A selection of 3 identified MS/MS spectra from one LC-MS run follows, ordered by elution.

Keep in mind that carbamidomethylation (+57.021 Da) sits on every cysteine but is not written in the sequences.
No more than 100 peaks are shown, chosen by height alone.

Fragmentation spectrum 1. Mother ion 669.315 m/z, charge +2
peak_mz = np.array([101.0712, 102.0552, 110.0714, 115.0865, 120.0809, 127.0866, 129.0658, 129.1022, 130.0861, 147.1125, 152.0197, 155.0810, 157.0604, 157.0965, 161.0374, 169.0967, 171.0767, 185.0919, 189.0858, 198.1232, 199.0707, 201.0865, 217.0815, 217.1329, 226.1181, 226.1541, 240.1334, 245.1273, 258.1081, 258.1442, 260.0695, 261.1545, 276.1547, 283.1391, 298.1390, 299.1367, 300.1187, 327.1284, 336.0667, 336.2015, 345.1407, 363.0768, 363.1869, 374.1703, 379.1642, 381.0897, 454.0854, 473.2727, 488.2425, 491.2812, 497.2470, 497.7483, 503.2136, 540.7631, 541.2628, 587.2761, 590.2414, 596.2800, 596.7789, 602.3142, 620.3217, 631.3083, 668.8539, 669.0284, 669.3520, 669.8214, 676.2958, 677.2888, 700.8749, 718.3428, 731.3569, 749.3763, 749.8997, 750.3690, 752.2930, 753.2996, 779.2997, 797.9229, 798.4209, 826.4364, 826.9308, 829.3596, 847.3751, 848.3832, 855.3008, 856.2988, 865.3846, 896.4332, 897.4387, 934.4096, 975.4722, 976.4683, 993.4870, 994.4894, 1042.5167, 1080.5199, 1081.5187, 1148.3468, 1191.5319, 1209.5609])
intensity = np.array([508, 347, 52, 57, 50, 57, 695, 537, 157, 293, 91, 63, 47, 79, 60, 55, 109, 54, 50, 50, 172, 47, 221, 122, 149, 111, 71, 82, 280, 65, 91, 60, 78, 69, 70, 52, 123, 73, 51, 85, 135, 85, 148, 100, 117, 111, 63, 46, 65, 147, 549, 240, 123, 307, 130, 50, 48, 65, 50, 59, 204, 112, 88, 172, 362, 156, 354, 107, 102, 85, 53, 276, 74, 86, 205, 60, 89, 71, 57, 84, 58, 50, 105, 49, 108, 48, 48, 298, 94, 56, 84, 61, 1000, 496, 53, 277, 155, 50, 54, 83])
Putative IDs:
1) GAESPFEEKSEK | near certain
Annotation: 101.0712 (a2) | 102.0552 (imm. E) | 120.0809 (imm. F) | 129.0658 (b2) | 129.1022 (y1-H2O) | 130.0861 (y1-NH3) | 147.1125 (y1) | 157.0965 (internal SP-CO) | 185.0919 (internal SP) | 189.0858 (internal ES-CO) | 199.0707 (internal ES-H2O) | 201.0865 (internal AE) | 217.0815 (internal ES) | 217.1329 (internal PF-CO) | 245.1273 (internal PF) | 258.1081 (b3) | 258.1442 (y2-H2O) | 276.1547 (y2) | 327.1284 (b4-H2O) | 345.1407 (b4) | 363.1869 (y3) | 374.1703 (internal PFE) | 473.2727 (y4-H2O) | 488.2425 (y8-H2O^2+) | 491.2812 (y4) | 497.2470 (y8^2+) | 497.7483 (y8^2+ iso1) | 503.2136 (internal PFEE) | 540.7631 (y9^2+) | 541.2628 (y9^2+ iso1) | 596.2800 (y10-H2O^2+) | 596.7789 (y10-H2O^2+ iso1) | 602.3142 (y5-H2O) | 620.3217 (y5) | 631.3083 (internal PFEEK) | 718.3428 (internal PFEEKS) | 731.3569 (y6-H2O) | 896.4332 (y7) | 897.4387 (y7 iso1) | 975.4722 (y8-H2O) | 976.4683 (y8-H2O iso1) | 993.4870 (y8) | 994.4894 (y8 iso1) | 1080.5199 (y9) | 1081.5187 (y9 iso1) | 1209.5609 (y10)

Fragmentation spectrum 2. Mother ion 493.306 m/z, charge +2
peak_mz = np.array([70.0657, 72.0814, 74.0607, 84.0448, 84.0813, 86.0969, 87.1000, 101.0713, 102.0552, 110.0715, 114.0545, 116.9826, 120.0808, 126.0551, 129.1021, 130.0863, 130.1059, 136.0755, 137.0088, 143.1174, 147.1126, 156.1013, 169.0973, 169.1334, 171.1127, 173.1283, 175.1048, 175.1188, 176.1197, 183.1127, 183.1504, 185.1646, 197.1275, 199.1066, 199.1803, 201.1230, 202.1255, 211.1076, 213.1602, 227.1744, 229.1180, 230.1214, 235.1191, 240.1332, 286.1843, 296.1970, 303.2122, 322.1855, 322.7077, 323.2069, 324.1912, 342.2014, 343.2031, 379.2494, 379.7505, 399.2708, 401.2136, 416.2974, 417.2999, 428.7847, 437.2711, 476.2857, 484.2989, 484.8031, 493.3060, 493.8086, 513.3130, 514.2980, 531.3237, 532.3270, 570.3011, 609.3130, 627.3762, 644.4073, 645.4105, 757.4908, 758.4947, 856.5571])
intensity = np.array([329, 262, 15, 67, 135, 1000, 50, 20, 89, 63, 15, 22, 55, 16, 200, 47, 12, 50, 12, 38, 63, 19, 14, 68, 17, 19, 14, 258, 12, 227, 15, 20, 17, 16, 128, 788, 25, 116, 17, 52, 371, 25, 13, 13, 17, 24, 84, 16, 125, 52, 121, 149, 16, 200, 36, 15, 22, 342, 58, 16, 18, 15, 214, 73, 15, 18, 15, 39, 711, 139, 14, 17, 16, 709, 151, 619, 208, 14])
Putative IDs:
1) EVLLDIKR | near certain
Annotation: 72.0814 (imm. V) | 84.0448 (imm. E-H2O) | 84.0813 (imm. K-NH3) | 86.0969 (imm. L/I) | 87.1000 (imm. L/I iso1) | 102.0552 (a1) | 175.1188 (y1) | 185.1646 (internal VL-CO) | 199.1803 (internal LL-CO) | 201.1230 (a2) | 202.1255 (a2 iso1) | 211.1076 (b2-H2O) | 213.1602 (internal VL) | 227.1744 (internal LL) | 229.1180 (b2) | 230.1214 (b2 iso1) | 286.1843 (y2-NH3) | 303.2122 (y2) | 322.7077 (y5^2+) | 323.2069 (y5^2+ iso1) | 324.1912 (b3-H2O) | 342.2014 (b3) | 343.2031 (b3 iso1) | 379.2494 (y6^2+) | 379.7505 (y6^2+ iso1) | 399.2708 (y3-NH3) | 416.2974 (y3) | 417.2999 (y3 iso1) | 428.7847 (y7^2+) | 437.2711 (b4-H2O) | 484.2989 (p-H2O^2+) | 484.8031 (p-H2O^2+ iso1) | 493.3060 (p^2+) | 493.8086 (p^2+ iso1) | 513.3130 (y4-H2O) | 514.2980 (y4-NH3) | 531.3237 (y4) | 532.3270 (y4 iso1) | 627.3762 (y5-NH3) | 644.4073 (y5) | 645.4105 (y5 iso1) | 757.4908 (y6) | 758.4947 (y6 iso1) | 856.5571 (y7)

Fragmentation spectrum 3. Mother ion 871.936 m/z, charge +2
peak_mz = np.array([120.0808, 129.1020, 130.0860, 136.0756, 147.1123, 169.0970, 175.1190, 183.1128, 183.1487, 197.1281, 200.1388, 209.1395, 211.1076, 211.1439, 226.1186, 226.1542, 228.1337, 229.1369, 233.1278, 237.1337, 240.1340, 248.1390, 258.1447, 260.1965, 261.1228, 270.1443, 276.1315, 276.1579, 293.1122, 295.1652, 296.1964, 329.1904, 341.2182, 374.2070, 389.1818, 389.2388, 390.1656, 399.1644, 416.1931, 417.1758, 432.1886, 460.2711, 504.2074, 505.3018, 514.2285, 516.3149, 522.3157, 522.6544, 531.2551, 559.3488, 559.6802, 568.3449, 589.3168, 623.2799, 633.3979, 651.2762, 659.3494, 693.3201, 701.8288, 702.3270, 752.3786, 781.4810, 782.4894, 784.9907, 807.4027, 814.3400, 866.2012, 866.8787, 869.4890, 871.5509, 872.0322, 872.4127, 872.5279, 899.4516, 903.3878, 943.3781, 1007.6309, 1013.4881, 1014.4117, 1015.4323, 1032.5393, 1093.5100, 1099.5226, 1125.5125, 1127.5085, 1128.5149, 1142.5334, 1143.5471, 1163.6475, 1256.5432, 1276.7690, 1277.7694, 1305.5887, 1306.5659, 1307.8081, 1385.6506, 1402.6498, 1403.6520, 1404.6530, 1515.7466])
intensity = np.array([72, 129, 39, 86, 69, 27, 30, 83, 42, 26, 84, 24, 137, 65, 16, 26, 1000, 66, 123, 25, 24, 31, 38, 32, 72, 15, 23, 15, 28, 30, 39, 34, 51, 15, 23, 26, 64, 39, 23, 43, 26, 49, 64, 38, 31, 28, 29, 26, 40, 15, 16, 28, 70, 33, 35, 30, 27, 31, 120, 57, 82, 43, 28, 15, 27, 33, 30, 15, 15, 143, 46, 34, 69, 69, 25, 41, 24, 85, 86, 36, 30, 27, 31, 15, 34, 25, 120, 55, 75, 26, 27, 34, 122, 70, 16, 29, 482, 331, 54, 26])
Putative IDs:
1) LNIPYENFYEALEK | near certain
Annotation: 120.0808 (imm. F) | 129.1020 (y1-H2O) | 130.0860 (y1-NH3) | 136.0756 (imm. Y) | 147.1123 (y1) | 183.1487 (internal IP-CO) | 200.1388 (a2) | 211.1076 (b2-NH3) | 211.1439 (internal IP) | 228.1337 (b2) | 229.1369 (b2 iso1) | 233.1278 (internal PY-CO) | 258.1447 (y2-H2O) | 261.1228 (internal PY) | 276.1579 (y2) | 293.1122 (internal YE) | 341.2182 (b3) | 374.2070 (internal IPY) | 389.2388 (y3) | 390.1656 (internal PYE) | 460.2711 (y4) | 504.2074 (internal PYEN) | 589.3168 (y5) | 651.2762 (internal PYENF) | 693.3201 (y11-NH3^2+) | 701.8288 (y11^2+) | 702.3270 (y11^2+ iso1) | 752.3786 (y6) | 814.3400 (internal PYENFY) | 899.4516 (y7) | 1013.4881 (y8) | 1125.5125 (y9-NH3) | 1142.5334 (y9) | 1305.5887 (y10) | 1402.6498 (y11) | 1403.6520 (y11 iso1) | 1404.6530 (y11 iso2) | 1515.7466 (y12)

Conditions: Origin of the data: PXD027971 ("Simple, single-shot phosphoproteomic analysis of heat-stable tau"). The study's record names Macaca mulatta and Rattus norvegicus. Conditions of this sample: material: dorsolateral prefrontal cortex; time: 19.5 years of age; age group: aged, low tau phosphorylation; extract: heat-stable fraction, total lysate (unenriched). Digest: trypsin. Mass spectrometer used: Q Exactive.